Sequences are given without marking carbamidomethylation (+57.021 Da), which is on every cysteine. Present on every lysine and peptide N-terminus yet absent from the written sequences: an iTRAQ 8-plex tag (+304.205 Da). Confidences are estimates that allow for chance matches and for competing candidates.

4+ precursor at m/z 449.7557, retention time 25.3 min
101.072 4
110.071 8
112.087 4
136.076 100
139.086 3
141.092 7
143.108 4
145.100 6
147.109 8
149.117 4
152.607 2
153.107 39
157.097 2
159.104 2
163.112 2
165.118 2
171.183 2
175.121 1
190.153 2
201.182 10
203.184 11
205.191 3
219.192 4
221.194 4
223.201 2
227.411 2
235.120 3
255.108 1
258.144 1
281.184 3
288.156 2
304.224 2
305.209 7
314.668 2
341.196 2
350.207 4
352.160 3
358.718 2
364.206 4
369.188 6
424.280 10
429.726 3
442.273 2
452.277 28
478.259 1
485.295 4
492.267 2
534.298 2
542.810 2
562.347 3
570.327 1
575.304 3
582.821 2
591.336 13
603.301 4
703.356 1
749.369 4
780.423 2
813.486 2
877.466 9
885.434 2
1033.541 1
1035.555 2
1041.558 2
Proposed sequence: FYPDRPHQK
P(correct): 0.99
Not ruled out: none
Mods: only the fixed ones | Theoretical neutral mass: 1794.9991 Da | Share of listed intensity explained: 54% | Measured neutral mass: 1794.994 Da
Explained peaks: 136.076 = imm Y, 452.277 = b1, 591.336 = y7^2, 424.280 = a1, 110.071 = imm H, 305.209 = tag ion, 369.188 = int(PDR), 101.072 = imm Q, 350.207 = y3-17^2, 603.301 = int(PDRPH), 485.295 = y5^2, 112.087 = imm R-17, 562.347 = y2-17, 235.120 = int(PH), 542.810 = y6^2, 813.486 = y4, 358.718 = y3^2, 534.298 = y6-17^2, 582.821 = y7-17^2, 492.267 = b5^2

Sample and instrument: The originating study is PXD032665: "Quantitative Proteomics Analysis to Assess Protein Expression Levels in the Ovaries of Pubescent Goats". Sampled organism(s): Capra hircus. enzyme=trypsin. Acquisition was done on Q Exactive HF.